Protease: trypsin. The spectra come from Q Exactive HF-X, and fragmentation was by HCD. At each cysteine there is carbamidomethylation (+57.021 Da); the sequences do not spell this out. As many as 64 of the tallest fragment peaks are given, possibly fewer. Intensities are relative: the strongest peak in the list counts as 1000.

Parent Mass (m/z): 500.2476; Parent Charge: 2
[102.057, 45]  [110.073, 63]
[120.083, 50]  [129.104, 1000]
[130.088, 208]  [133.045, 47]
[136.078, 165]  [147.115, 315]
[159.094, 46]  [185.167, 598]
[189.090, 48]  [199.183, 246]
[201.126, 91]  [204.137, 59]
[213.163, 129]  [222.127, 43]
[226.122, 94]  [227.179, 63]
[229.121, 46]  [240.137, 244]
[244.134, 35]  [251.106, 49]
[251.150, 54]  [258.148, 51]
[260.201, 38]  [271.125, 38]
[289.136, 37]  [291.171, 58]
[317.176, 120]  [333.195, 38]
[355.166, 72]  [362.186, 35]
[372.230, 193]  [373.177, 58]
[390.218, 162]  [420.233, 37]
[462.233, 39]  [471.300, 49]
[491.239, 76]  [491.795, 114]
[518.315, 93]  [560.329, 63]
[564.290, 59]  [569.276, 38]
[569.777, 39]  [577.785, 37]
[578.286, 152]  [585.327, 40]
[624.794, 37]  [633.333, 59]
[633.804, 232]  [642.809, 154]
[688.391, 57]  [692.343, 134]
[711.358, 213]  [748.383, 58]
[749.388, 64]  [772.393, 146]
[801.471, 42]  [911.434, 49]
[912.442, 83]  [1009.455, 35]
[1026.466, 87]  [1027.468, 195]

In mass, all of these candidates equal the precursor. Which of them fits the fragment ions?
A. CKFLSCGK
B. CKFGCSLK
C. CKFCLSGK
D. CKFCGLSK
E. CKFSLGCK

The answer is C. Matched b and y ions: 6 for A, 6 for B, 8 for C, 5 for D and 5 for E.

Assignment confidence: 0.99
Peak assignments: F immonium (120.083) | y1-H2O+ (129.104) | y1-NH3+ (130.088) | a1+ (133.045) | y1+ (147.115) | y2+ (204.137) | b2-H2O+ (271.125) | b2+ (289.136) | y3+ (291.171) | b5++ (355.166) | y7++ (420.233) | parent-H2O++ (491.239) | y5+ (564.290) | y6+ (711.358)
Likely co-fragmented peptide: LVEKDYDDKGWK, charge 3, m/z 499.26; its peaks: b2+ (213.163) | y2+ (333.195) | y3+ (390.218) | y4+ (518.315) | y7+ (911.434) | y8+ (1026.466)